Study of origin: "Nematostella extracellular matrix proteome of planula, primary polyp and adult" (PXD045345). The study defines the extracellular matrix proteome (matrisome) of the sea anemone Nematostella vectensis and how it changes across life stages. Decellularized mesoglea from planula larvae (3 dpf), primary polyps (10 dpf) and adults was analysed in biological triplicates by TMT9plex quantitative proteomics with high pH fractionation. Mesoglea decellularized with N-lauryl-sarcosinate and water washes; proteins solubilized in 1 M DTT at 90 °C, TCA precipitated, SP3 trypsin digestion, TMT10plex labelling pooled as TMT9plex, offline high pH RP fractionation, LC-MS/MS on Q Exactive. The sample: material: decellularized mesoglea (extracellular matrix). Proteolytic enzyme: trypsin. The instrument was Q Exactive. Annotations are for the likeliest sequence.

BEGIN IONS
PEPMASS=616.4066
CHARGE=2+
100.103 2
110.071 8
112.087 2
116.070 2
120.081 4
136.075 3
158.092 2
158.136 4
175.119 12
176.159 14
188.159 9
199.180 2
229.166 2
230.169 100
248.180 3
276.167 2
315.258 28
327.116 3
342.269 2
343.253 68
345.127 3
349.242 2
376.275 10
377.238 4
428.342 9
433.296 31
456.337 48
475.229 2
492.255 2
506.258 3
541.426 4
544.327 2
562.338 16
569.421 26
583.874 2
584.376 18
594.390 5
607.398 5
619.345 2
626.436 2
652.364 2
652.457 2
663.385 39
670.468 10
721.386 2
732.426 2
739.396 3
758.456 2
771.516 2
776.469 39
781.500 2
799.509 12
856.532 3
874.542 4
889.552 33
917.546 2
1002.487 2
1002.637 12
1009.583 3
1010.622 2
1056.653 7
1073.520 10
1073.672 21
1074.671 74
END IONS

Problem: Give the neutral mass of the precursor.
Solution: By the relation M = (m/z − 1.00728) × 2, M is 1230.799 Da.

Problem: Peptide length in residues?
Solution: The peptide has 7 residues.

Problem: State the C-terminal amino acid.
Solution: The residue is lysine (K).

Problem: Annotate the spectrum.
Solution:
- 376.275: y(1) +K[+229.1629]
- 433.296: y(2) +G
- 562.338: y(3) +E
- 663.385: y(4) +T
- 776.469: y(5) +I
- 889.552: y(6) +I
- 343.253: b(1) +[+229.1629]-L
- 456.337: b(2) +I
- 569.421: b(3) +I
- 670.468: b(4) +T
- 799.509: b(5) +E
- 856.532: b(6) +G
- 544.327: y(3)-H2O
- 758.456: y(5)-H2O
- 652.457: b(4)-H2O
- 781.500: b(5)-H2O
- 315.258: a(1)
- 428.342: a(2)
- 541.426: a(3)
- 771.516: a(5)
- 607.398: p-H2O^2
- 230.169: tag ion

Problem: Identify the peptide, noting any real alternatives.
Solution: [+229.1629]-LIITEGK[+229.1629]
Match confidence: high, 99%

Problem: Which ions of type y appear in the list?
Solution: y1, y2, y3, y4, y5 and y6.

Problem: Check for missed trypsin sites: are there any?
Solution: None were missed.